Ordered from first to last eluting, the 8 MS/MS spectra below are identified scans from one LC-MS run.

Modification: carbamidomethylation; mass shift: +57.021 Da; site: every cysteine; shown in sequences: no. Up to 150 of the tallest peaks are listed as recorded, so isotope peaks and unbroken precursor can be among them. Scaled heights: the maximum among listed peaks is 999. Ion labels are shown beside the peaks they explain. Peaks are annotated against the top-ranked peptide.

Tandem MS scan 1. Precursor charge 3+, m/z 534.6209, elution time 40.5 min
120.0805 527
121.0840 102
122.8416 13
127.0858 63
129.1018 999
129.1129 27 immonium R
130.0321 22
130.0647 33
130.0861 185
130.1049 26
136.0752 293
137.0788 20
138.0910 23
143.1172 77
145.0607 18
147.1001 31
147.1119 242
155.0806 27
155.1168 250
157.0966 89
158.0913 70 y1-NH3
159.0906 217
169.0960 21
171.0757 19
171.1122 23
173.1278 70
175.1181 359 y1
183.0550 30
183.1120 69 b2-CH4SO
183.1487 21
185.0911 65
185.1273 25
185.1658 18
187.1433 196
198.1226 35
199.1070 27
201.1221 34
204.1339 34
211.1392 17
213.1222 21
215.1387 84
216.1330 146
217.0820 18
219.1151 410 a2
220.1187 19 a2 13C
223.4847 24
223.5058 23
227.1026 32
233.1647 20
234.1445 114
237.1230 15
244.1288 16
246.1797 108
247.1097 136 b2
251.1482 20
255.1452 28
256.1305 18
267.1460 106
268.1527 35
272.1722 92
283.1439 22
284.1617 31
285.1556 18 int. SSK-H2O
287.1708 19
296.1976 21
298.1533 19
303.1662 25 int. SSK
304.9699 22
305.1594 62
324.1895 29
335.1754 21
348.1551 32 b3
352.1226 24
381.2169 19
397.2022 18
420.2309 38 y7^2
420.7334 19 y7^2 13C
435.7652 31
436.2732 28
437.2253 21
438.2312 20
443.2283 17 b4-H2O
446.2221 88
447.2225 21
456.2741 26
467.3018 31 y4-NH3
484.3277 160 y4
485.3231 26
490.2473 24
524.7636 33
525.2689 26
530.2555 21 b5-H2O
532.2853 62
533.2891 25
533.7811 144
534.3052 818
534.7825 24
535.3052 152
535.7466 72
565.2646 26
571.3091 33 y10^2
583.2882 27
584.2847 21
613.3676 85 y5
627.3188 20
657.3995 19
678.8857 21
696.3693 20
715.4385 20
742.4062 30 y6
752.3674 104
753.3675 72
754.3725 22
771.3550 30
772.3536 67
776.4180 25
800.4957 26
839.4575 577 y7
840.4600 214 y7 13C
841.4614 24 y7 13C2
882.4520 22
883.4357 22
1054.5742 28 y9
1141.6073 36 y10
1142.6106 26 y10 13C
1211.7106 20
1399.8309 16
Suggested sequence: M(ox)VTLSSKPEEPLVR (prob. 99%)

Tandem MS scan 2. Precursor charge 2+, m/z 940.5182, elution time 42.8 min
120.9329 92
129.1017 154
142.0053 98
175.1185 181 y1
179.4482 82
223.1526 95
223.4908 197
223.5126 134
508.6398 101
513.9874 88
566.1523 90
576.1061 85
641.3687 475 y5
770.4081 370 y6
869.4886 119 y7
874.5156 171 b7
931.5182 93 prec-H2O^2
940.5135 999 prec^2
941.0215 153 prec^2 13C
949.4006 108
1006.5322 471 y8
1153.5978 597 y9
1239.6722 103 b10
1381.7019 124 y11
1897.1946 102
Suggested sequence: KKIEEVFHVEPQLQR (prob. 99%)

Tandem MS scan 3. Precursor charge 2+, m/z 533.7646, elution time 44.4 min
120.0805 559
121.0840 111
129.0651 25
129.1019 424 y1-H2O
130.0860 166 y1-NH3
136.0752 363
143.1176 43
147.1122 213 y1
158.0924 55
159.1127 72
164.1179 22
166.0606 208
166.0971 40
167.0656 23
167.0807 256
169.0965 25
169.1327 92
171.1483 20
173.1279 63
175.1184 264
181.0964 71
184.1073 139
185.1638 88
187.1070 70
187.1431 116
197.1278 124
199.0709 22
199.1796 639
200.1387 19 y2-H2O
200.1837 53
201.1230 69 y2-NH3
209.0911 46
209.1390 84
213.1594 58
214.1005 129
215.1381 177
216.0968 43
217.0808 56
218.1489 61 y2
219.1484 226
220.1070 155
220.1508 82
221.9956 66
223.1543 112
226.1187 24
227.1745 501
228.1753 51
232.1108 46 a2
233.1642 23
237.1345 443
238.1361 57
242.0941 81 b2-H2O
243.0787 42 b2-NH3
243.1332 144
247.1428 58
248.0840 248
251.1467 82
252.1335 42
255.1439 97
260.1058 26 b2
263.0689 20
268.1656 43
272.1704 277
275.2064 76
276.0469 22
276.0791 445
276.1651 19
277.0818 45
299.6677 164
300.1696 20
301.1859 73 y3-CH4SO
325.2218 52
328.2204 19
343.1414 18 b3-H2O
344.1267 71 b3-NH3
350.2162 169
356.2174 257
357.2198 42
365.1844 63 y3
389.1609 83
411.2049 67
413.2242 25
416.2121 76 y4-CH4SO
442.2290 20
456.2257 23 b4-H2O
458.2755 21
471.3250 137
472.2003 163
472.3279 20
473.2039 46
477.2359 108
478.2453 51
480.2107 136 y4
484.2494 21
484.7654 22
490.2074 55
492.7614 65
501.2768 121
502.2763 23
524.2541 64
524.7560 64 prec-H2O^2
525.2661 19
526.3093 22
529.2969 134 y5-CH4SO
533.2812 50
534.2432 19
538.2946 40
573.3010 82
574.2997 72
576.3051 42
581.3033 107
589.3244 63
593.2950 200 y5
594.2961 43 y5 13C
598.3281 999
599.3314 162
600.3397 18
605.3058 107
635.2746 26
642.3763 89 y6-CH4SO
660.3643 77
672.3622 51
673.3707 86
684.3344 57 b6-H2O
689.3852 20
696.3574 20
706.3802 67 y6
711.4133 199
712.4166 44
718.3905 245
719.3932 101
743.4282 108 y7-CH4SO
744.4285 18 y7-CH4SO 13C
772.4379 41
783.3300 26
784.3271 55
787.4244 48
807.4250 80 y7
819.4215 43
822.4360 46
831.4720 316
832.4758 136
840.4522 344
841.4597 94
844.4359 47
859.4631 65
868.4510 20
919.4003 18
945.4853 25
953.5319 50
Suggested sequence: QMTLLDM(ox)AK (prob. 90%)
Likely co-fragmented peptide: LLEIPPQTR, 2+, precursor 533.81. Ions: y1 175.1184, b2 227.1745, y2 276.1651, b3 356.2174, y4 501.2768, y5 598.3281, y6 711.4133, y7 840.4522

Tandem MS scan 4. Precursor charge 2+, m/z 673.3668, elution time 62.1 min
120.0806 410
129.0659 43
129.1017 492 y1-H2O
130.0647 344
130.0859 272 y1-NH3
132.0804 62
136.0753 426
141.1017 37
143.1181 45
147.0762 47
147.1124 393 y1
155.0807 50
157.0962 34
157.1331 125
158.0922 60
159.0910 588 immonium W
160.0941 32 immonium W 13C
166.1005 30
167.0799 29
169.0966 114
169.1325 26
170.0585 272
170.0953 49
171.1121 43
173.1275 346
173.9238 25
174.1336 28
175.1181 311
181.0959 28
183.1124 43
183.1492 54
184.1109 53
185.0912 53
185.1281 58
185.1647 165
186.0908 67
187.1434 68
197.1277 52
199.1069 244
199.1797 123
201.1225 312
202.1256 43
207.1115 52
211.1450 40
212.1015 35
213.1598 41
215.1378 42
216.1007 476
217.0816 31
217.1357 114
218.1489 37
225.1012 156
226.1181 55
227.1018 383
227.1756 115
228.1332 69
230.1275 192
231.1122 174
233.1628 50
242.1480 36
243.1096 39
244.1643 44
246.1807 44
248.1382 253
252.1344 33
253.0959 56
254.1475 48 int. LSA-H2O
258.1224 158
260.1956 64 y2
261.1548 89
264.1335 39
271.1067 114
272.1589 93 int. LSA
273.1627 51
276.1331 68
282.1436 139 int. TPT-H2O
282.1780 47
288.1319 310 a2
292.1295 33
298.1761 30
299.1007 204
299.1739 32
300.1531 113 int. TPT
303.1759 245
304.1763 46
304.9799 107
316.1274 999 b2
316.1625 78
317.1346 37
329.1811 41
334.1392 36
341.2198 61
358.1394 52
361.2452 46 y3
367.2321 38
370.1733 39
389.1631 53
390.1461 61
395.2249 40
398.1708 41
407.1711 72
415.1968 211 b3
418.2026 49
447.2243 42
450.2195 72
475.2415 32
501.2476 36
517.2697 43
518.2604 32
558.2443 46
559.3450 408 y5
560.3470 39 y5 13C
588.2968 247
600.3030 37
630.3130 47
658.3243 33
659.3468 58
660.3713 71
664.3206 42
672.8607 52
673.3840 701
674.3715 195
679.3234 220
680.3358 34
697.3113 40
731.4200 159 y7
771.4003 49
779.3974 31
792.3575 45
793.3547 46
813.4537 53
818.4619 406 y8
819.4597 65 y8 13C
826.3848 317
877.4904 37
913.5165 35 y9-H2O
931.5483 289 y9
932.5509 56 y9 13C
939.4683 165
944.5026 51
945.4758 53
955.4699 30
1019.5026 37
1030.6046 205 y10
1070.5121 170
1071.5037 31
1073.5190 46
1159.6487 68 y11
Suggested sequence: WEVLSATPTTIK (prob. 99%)

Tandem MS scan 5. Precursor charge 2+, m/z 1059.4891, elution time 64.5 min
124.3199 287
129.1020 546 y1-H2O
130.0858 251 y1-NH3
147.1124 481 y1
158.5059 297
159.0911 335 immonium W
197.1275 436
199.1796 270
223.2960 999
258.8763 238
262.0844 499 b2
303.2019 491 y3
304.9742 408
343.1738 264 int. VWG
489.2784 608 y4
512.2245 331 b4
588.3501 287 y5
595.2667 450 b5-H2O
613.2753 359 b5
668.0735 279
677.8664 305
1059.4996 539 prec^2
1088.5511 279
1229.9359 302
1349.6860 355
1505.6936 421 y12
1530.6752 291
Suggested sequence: TCIHTFFDHQDQVWGVK (prob. 90%)

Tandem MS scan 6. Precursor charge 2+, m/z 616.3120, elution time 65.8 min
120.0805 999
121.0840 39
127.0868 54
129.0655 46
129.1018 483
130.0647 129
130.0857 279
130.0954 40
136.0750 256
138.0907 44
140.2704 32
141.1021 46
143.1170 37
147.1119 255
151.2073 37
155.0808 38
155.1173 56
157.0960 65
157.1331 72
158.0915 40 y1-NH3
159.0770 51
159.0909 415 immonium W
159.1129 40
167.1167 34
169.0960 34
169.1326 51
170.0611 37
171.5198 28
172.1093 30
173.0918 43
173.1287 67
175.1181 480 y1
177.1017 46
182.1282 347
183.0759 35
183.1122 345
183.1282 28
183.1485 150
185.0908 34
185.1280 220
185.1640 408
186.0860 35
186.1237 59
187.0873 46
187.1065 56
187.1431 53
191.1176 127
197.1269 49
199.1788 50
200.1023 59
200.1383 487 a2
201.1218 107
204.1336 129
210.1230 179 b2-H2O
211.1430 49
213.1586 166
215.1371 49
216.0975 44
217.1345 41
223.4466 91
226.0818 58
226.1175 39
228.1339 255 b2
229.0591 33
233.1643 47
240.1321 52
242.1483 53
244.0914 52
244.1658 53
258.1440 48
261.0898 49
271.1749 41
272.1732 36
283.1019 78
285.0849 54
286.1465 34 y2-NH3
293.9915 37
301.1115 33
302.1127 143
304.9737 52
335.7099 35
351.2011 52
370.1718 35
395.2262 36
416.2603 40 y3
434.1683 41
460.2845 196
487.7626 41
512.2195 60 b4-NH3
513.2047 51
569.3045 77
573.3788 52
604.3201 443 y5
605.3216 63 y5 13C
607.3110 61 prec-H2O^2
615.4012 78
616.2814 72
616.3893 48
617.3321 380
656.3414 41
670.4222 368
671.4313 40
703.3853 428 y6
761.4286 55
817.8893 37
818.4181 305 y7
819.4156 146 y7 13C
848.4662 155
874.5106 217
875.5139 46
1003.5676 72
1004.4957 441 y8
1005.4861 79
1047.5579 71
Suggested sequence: QVWDVGMLQR (prob. 99%)

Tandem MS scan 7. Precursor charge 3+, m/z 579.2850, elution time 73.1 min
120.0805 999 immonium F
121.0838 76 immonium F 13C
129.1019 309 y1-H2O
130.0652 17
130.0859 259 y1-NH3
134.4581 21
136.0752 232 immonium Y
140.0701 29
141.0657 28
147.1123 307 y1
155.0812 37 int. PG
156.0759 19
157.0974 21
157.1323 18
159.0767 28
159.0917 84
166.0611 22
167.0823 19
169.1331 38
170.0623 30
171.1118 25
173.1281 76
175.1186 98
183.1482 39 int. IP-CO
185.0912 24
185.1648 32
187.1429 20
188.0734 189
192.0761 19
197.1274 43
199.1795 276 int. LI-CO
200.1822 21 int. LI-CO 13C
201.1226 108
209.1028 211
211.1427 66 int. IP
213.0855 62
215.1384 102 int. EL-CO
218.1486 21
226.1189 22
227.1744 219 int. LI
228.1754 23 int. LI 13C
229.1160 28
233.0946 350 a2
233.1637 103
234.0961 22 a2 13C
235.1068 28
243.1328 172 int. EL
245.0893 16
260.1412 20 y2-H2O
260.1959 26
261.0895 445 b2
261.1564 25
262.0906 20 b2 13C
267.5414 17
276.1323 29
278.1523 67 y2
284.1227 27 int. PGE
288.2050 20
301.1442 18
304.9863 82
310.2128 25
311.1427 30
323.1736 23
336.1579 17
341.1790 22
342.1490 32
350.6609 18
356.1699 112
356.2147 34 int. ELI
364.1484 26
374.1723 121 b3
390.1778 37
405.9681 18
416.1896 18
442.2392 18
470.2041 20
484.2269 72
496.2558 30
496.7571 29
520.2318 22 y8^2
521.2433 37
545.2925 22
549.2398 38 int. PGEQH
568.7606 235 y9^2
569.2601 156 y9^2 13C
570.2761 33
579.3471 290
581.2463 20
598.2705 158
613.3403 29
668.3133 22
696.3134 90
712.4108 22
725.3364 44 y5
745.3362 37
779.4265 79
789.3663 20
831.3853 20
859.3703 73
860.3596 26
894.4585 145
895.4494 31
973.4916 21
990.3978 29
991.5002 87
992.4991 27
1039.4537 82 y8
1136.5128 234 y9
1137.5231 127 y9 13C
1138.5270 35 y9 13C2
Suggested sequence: MELIIPGEQHFYMK (prob. 99%)

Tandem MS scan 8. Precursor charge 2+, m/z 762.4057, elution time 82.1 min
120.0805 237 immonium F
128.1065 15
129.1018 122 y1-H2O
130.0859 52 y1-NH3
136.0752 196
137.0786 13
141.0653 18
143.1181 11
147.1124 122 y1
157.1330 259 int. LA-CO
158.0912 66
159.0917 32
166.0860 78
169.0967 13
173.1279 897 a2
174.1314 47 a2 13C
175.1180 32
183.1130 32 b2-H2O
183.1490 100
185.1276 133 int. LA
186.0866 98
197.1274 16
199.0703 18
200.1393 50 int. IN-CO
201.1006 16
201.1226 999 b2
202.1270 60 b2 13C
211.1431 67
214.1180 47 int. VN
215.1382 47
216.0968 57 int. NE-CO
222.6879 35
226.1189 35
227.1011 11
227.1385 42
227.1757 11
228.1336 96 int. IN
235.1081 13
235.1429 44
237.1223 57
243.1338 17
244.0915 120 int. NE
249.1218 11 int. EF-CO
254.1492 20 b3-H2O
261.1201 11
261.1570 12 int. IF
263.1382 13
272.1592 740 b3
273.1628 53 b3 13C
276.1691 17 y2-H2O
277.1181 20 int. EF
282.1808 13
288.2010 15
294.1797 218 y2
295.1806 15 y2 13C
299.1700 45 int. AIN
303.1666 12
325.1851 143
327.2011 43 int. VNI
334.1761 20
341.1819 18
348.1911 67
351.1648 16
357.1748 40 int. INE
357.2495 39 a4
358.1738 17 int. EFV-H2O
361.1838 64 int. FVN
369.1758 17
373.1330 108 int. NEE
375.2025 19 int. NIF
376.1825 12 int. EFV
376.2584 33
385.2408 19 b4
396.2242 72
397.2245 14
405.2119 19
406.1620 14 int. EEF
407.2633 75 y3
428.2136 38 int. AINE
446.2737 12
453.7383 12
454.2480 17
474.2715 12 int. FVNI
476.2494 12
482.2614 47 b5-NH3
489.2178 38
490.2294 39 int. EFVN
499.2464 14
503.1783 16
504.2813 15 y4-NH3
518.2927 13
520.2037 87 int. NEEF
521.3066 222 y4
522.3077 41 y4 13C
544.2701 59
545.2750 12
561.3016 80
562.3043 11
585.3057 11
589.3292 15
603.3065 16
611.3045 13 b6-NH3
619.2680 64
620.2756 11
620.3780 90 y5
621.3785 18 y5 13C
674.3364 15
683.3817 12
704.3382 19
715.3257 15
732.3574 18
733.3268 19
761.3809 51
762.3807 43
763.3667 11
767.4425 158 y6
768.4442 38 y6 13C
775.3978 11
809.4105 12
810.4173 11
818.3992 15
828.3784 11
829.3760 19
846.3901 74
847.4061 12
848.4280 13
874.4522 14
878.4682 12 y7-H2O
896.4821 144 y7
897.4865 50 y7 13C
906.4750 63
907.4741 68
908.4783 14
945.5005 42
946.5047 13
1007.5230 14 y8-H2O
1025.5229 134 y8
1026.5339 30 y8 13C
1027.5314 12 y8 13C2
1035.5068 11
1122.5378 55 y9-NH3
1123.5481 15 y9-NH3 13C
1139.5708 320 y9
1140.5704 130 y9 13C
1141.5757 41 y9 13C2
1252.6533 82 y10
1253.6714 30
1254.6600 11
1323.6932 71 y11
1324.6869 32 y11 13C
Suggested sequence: SLAINEEFVNIFK (prob. 99%)

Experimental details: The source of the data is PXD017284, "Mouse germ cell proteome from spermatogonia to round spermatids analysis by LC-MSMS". Species sampled: Mus musculus. The sample was digested using trypsin. Instrument: Q Exactive HF (fragmentation by HCD).